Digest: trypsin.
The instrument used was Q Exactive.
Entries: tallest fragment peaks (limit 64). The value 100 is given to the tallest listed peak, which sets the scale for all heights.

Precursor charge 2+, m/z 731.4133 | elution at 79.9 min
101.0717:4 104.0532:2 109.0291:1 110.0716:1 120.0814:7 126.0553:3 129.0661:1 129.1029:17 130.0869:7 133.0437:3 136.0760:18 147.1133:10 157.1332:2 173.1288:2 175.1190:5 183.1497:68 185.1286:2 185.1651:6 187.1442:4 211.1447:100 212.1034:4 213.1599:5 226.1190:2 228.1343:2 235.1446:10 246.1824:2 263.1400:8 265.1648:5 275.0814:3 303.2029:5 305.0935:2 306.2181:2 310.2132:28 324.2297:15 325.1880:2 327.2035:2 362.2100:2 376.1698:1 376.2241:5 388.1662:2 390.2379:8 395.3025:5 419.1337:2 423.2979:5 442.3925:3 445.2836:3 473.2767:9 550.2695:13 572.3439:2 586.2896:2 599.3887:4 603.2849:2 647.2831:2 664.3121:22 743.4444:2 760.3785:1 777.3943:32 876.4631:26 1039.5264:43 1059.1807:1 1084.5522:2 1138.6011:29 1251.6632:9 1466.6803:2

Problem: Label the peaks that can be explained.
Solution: y1 +K (147.1133); y2 +V (246.1824); y3 +G (303.2029); y4 +S (390.2379); y5 +C[+57.0215] (550.2695); y6 +N (664.3121); y7 +L (777.3943); y8 +V (876.4631); y9 +Y (1039.5264); y10 +V (1138.6011); b2 +IP (211.1447); b3 +L (324.2297); b4 +V (423.2979); y1-H2O (129.1029); y1-NH3 (130.0869); y6-NH3 (647.2831); b3-H2O (306.2181); a2 (183.1497); a4 (395.3025); int(LV-CO) (185.1651); int(LV) (213.1599); int(LN) (228.1343); int(VY-CO) (235.1446); int(VY) (263.1400); int(NC[+57.0215]) (275.0814); int(C[+57.0215]SG) (305.0935); int(PLV) (310.2132); int(VLN) (327.2035); int(VYV) (362.2100); int(LVY) (376.2241); int(LNC[+57.0215]) (388.1662); int(NC[+57.0215]SG) (419.1337); int(PLVY) (473.2767); int(PLVYV) (572.3439); imm. C(cam) (133.0437); imm. Y (136.0760)

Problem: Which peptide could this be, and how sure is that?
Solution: IPLVYVLNC[+57.0215]SGVK [high]

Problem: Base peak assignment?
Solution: At m/z 211.1447 the ion is b2, which denotes the first 2 residues (IP), charge 1+.